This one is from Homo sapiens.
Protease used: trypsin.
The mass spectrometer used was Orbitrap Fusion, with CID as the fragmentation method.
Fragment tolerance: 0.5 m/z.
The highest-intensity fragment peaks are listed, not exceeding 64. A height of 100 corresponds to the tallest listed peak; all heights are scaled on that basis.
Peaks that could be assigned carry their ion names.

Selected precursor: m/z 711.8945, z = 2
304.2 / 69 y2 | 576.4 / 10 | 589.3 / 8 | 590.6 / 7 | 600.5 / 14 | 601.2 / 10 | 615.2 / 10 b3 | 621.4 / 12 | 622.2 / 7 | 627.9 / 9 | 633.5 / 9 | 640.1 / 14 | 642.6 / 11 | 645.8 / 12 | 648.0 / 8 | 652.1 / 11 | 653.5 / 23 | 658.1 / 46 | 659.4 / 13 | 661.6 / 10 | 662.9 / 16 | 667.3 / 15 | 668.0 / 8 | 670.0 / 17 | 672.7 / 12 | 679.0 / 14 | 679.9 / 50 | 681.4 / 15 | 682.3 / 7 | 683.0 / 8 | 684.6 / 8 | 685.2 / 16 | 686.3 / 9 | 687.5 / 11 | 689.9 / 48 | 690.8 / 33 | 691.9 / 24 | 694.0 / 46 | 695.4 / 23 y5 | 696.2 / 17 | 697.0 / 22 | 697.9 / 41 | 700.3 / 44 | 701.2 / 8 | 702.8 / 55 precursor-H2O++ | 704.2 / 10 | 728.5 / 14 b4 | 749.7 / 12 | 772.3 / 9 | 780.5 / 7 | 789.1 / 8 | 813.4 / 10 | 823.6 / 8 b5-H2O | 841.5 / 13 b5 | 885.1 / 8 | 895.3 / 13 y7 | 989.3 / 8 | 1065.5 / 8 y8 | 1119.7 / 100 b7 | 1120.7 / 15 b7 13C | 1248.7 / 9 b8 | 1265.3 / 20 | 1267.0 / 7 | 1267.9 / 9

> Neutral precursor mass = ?
From (m/z − 1.00728) × 2 we get 1421.774 Da.

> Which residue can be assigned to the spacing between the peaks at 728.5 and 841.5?
For a gap of 113.0, the match is leucine or isoleucine (L/I), with residue mass 113.1.

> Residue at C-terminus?
Arginine, symbol R.

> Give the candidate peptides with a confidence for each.
[+229.1629]-QK[+42.0106]SILYDER - 99%

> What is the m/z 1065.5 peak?
At m/z 1065.5: y8, corresponding to the last 8 residues (KSILYDER), charge 1+.